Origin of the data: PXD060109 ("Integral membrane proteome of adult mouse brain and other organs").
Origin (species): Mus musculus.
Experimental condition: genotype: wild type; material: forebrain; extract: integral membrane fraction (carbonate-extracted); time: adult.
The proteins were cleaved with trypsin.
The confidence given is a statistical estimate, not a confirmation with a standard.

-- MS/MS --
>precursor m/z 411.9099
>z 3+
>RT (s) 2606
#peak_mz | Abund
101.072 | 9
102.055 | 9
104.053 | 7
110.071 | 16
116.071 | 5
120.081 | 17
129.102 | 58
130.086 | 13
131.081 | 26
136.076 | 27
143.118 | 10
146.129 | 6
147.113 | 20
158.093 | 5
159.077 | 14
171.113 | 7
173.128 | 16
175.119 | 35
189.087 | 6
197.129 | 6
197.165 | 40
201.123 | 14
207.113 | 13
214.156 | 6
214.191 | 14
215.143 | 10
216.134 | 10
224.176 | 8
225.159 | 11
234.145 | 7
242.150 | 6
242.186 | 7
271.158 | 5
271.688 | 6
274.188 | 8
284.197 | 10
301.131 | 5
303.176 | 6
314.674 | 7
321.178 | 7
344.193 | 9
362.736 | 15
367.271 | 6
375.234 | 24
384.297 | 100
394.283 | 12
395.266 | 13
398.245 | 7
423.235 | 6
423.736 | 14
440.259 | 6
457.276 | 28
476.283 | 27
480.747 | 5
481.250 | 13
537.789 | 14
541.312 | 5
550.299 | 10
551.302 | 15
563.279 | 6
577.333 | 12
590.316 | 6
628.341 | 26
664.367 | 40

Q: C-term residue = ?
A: R (arginine).

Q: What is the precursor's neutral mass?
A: Taking the proton mass 1.00728 off the m/z and then multiplying by 3 gives 1232.708 Da.

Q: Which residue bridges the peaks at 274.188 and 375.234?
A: Taking the difference yields 101.046, in agreement with threonine (T), residue mass 101.048.

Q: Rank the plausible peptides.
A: SKQILSTTTVR (99%)

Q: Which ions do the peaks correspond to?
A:
101.07	Q immonium
158.09	y1-NH3+
175.12	y1+
216.13	b2+
274.19	y2+
344.19	b3+
375.23	y3+
457.28	b4+
476.28	y4+
577.33	y5+
664.37	y6+

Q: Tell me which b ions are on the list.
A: b2, b3 and b4.